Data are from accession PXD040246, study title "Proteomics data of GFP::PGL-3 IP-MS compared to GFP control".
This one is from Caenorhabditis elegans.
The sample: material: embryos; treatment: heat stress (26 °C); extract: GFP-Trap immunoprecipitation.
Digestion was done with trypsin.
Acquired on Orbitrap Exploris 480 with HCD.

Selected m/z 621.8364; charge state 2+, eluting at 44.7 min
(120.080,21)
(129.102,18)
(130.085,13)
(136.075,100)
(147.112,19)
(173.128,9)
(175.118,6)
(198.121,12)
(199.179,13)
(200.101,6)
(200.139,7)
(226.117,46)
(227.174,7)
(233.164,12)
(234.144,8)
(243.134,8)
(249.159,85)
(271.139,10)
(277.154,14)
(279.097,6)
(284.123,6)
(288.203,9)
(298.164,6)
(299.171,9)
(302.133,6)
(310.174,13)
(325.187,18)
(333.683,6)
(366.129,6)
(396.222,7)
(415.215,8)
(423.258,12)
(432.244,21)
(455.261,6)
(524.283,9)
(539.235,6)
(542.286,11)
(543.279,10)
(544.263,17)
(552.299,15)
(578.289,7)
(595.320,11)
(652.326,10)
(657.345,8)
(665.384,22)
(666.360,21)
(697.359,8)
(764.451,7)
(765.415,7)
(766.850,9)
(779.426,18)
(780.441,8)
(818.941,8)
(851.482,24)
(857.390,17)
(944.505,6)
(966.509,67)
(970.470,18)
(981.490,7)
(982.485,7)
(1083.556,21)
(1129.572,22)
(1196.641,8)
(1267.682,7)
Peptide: LYDSVIEIYK - near certain
Modifications: none
Theoretical neutral mass: 1241.6544 Da
Error: +3.1 ppm
Matched intensity: 49%
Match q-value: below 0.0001
Protein: Signal recognition particle subunit SRP68 (srpa-68, Q20822)
Species: Caenorhabditis elegans
Neutral mass: 1241.658 Da
Stretches of unproven order: none
Peak identities:
(120.080,21) = ?
(129.102,18) = y1-H2O
(130.085,13) = y1-NH3
(136.075,100) = imm Y
(147.112,19) = y1
(173.128,9) = ?
(175.118,6) = ?
(198.121,12) = ?
(199.179,13) = ?
(200.101,6) = ?
(200.139,7) = ?
(226.117,46) = ?
(227.174,7) = ?
(233.164,12) = ?
(234.144,8) = ?
(243.134,8) = internal-IE
(249.159,85) = a2
(271.139,10) = ?
(277.154,14) = b2
(279.097,6) = internal-YD
(284.123,6) = internal-DSV-H2O
(288.203,9) = ?
(298.164,6) = ?
(299.171,9) = ?
(302.133,6) = internal-DSV
(310.174,13) = y2
(325.187,18) = ?
(333.683,6) = ?
(366.129,6) = internal-YDS
(396.222,7) = ?
(415.215,8) = internal-DSVI
(423.258,12) = y3
(432.244,21) = ?
(455.261,6) = ?
(524.283,9) = ?
(539.235,6) = ?
(542.286,11) = ?
(543.279,10) = ?
(544.263,17) = ?
(552.299,15) = y4
(578.289,7) = ?
(595.320,11) = ?
(652.326,10) = ?
(657.345,8) = ?
(665.384,22) = y5
(666.360,21) = ?
(697.359,8) = ?
(764.451,7) = y6
(765.415,7) = ?
(766.850,9) = ?
(779.426,18) = ?
(780.441,8) = ?
(818.941,8) = ?
(851.482,24) = y7
(857.390,17) = ?
(944.505,6) = ?
(966.509,67) = y8
(970.470,18) = ?
(981.490,7) = ?
(982.485,7) = ?
(1083.556,21) = ?
(1129.572,22) = y9
(1196.641,8) = ?
(1267.682,7) = ?